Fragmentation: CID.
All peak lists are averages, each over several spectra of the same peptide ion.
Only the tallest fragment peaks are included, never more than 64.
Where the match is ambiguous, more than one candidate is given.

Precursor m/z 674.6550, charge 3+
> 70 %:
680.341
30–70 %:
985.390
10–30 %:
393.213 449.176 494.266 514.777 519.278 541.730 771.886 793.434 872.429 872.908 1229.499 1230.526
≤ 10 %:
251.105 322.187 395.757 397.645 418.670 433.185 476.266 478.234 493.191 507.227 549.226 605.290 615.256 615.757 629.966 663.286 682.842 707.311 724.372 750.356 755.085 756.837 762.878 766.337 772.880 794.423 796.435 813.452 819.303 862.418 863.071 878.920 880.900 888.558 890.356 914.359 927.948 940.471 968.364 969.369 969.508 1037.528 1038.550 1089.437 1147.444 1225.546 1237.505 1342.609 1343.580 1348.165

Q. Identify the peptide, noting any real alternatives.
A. DYNSPHAEAPFLWTAFR [confident]

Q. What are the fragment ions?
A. 322.187 = y2; 393.213 = y3; 494.266 = y4; 680.341 = y5; 793.434 = y6; 940.471 = y7; 1037.528 = y8; 519.278 = y8++; 771.886 = y13++; 872.429 = y15++; 914.359 = b8; 985.390 = b9; 493.191 = b9++; 541.730 = b10++; 1229.499 = b11; 615.256 = b11++; 1342.609 = b12; 476.266 = y4-H2O; 762.878 = y13-H2O++; 449.176 = b8-NH3++; 968.364 = b9-NH3; 663.286 = b12-NH3++; 251.105 = a2

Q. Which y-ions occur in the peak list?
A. y2, y3, y4, y5, y6, y7, y8, y13 and y15.

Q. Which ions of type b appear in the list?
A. b8, b9, b10, b11 and b12.